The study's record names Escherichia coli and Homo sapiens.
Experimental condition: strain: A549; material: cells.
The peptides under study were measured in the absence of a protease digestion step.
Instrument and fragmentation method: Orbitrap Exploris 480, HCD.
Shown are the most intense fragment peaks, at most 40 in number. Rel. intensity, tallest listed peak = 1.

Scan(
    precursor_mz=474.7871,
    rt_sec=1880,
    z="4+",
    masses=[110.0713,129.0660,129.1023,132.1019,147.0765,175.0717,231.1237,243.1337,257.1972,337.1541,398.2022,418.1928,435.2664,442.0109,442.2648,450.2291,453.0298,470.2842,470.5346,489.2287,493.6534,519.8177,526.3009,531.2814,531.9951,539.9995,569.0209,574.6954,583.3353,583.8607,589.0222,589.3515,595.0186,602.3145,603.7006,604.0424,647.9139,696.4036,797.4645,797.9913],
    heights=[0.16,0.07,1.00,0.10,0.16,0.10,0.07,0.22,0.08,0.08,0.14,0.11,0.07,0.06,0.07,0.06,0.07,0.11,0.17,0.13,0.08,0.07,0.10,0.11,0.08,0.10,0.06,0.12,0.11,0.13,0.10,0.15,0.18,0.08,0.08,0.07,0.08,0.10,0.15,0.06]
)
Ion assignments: {"y(2)-H2O": 243.1337, "precursor-NH3^4": 470.5346, "imm. H": 110.0713, "a(2)": 147.0765, "y(7)": 797.4645, "b(16)^3 iso1": 589.3515, "y(3)": 398.2022, "b(5)": 489.2287, "y(10)^2": 583.8607, "y(15)^3": 574.6954, "b(4)": 418.1928, "precursor-H2O^4": 470.2842, "y(1)": 132.1019, "y(6)": 696.4036, "y(4)": 526.3009, "b(2)": 175.0717, "b(16)^3": 589.0222, "y(16)^3": 603.7006, "internal-KK": 257.1972, "y(11)^2": 647.9139, "b(6)": 602.3145, "y(13)^3": 493.6534, "y(14)^3": 531.9951, "y(16)^4": 453.0298, "y(9)^2": 519.8177}
Putative peptide: SSKDAIKKKLTGIKHEL 99%
Theoretical neutral mass: 1895.1204 Da
Bonds covered: 13 of 16
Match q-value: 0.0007
Taxon: Homo sapiens
Observed mass: 1895.119 Da
Residues the ladder does not order: K9-L10, G12-I13, H15-E16